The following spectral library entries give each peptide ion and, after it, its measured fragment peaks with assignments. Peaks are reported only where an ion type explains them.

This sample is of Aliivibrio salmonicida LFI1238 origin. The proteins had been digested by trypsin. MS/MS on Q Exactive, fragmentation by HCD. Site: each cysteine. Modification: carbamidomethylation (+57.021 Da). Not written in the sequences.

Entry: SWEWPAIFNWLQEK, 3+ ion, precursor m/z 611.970
129.102 100 y1-H2O
130.086 20 y1-NH3
147.113 38 y1
159.092 67 imm(W)
246.123 70 a2
258.144 32 y2-H2O
274.118 76 b2
282.181 23 int. PAI
371.192 24 int. LQE
386.203 30 y3-H2O
387.185 37 y3-NH3
403.160 47 b3
517.298 41 y4
703.377 36 y5
817.418 32 y6
964.486 42 y7
Match confidence: very high, 99%

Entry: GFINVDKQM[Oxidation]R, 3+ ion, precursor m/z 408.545
86.097 100 imm(L/I)
87.056 4 imm(N)
88.040 3 imm(D)
101.071 5 imm(Q)
120.081 95 imm(F)
158.092 3 y1-NH3
175.119 17 y1
177.102 93 a2
186.124 25 int. NV-CO
205.097 17 b2
214.119 7 int. NV
228.134 19 int. IN
244.129 3 int. DK
258.157 3 y2-CH4SO
289.657 4 y4++
315.172 2 y5-CH4SO++
322.154 3 y2
347.171 6 y5++
364.706 4 y6-CH4SO++
386.214 8 y3-CH4SO
396.705 8 y6++
421.727 14 y7-CH4SO++
445.213 4 y7-NH3++
450.213 8 y3
453.727 17 y7++
478.269 11 y8-CH4SO++
510.268 13 y8++
514.310 6 y4-CH4SO
578.308 5 y4
629.336 14 y5-CH4SO
693.334 12 y5
728.405 6 y6-CH4SO
792.400 3 y6
Match confidence: very high, 99%

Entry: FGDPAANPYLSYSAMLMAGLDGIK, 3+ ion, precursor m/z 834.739
201.124 12 int. LS
203.085 14 int. AM
205.097 7 b2
217.137 31 int. ML-CO
223.107 22 int. SY-CO
229.118 26 int. LD
233.093 11 int. SY-H2O
233.128 21 int. PY-CO
240.134 20 int. PAA
245.132 25 int. ML
251.102 11 int. SY
261.124 19 int. PY
286.140 12 int. GLD
316.168 7 int. AML
317.218 68 y3
320.124 73 b3
354.177 31 int. PAAN
357.177 10 int. AGLD
374.208 12 int. PYL
432.244 39 y4
488.217 19 b5
559.250 33 b6
602.351 98 y6
656.267 31 b7-NH3
673.294 77 b7
673.387 87 y7
770.344 13 b8
804.426 100 y8
917.514 53 y9
933.407 24 b9
1046.490 30 b10
1048.560 39 y10
1115.520 26 b11-H2O
1119.591 24 y11
1133.527 21 b11
1206.618 20 y12
1365.615 11 b13-H2O
Match confidence: very high, 99%